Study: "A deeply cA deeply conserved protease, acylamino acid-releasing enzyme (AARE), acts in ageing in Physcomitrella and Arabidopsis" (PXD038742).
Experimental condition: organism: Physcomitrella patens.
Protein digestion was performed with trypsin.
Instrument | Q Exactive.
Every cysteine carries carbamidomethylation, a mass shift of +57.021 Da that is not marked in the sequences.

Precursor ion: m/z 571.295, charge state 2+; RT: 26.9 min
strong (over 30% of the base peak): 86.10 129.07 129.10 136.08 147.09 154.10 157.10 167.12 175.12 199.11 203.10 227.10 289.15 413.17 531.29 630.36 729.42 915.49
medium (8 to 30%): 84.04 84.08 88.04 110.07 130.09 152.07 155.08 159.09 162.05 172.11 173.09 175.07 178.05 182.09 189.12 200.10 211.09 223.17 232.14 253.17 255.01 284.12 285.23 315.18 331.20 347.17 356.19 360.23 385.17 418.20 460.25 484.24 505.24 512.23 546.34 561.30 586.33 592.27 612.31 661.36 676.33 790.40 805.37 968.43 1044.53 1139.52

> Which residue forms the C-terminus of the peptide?
Arginine [R].

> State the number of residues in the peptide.
The peptide has 11 residues.

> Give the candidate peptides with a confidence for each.
1. PEGEVVASPTR [0.99]

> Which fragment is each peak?
- 915.49: y9
- 199.11: a2
- 175.12: y1
- 630.36: y6
- 227.10: b2
- 531.29: y5
- 729.42: y7
- 413.17: b4
- 1044.53: y10
- 284.12: b3
- 460.25: y4
- 484.24: a5
- 512.23: b5
- 385.17: a4
- 356.19: y3-17
- 84.04: imm(E-18)

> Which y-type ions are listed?
y1, y4, y5, y6, y7, y9 and y10.

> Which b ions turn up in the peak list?
b2, b3, b4 and b5.

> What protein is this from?
Tryptophan--tRNA ligase, cytoplasmic (LOC112273755, A0A2K1L373, Physcomitrium patens), residues 2 to 12.